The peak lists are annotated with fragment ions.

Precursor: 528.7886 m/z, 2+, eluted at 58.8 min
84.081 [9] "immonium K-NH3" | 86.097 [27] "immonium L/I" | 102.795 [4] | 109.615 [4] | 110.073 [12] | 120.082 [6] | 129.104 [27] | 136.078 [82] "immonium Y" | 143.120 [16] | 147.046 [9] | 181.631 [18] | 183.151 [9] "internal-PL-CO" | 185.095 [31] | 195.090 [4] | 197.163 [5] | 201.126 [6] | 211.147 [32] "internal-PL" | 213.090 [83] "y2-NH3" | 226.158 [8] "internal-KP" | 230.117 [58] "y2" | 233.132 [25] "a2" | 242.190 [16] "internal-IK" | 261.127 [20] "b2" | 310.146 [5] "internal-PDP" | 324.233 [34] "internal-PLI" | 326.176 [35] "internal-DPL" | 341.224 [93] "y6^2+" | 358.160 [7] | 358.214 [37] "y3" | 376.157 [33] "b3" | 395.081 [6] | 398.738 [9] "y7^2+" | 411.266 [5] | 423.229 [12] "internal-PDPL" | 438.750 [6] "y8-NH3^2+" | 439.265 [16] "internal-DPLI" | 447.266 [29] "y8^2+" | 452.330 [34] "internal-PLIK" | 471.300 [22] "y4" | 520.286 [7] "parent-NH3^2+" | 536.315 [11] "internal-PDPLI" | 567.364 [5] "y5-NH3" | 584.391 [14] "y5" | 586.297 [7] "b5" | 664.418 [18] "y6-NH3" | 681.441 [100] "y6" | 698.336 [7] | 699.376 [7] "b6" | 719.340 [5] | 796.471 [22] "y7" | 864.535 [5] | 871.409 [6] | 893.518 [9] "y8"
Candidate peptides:
- YPDPLIKPN (99%)
PTMs: none
Monoisotopic mass: 1055.5651 Da
Precursor mass error: -2.4 ppm
Backbone bonds with an ion: 7 of 8
Neutral mass: 1055.563 Da
Specificity: one end was not made by the enzyme

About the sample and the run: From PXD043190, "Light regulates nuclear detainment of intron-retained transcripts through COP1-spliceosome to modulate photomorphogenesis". Sample origin: Arabidopsis thaliana. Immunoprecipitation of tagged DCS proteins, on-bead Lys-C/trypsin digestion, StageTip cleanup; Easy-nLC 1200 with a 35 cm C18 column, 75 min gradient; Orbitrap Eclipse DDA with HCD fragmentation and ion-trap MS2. Recorded for this sample: genotype: DCS1 overexpression (YFP tag); treatment: immunoprecipitation bait DCS1 (YFP tag). Peptides were generated by digestion with trypsin. MS2 fragmentation method: HCD.